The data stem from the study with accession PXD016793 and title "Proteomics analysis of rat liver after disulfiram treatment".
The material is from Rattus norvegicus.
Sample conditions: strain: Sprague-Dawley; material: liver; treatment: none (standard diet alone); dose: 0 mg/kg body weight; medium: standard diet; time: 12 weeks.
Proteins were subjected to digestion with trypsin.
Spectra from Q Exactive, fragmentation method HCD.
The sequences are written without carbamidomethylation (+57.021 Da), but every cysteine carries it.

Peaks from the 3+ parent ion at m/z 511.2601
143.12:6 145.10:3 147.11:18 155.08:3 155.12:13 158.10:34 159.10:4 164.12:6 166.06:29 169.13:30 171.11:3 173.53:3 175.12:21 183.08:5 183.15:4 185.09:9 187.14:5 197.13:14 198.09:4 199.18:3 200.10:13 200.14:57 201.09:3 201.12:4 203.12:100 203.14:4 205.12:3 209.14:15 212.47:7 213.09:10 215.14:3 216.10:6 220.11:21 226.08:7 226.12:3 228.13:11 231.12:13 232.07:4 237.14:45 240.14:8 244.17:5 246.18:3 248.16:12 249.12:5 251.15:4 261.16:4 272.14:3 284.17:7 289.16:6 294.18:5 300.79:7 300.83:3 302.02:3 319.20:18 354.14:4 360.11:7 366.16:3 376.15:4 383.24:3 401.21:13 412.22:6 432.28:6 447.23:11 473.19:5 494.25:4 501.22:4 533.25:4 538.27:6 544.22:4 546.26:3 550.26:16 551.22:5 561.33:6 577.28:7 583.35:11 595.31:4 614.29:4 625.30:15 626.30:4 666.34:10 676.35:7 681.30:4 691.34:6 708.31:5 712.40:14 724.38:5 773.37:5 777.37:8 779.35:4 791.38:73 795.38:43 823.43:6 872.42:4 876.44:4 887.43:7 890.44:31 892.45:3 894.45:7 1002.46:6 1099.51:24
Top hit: VHPVPDYVSHPER
Conf.: 99%
Also possible: n/a
Modifications: none
Calculated monoisotopic mass: 1530.7579 Da
Precursor error: +0.4 ppm
Matched intensity: 16%
Cleavages seen: 9 of 12
Protein match: U5 small nuclear ribonucleoprotein TSSC4 (Tssc4, Q5XIB1)
Location: 146-158
Organism: Rattus norvegicus
Neutral mass: 1530.758 Da
Residues whose order the peaks leave open: V1-H2, P3-V4, P11-E12
Ions assigned:
175.12	y1
401.21	y3
538.27	y4
625.30	y5
724.38	y6
887.43	y7
1002.46	y8
1099.51	y9
550.26	y9 2+
237.14	b2
209.14	a2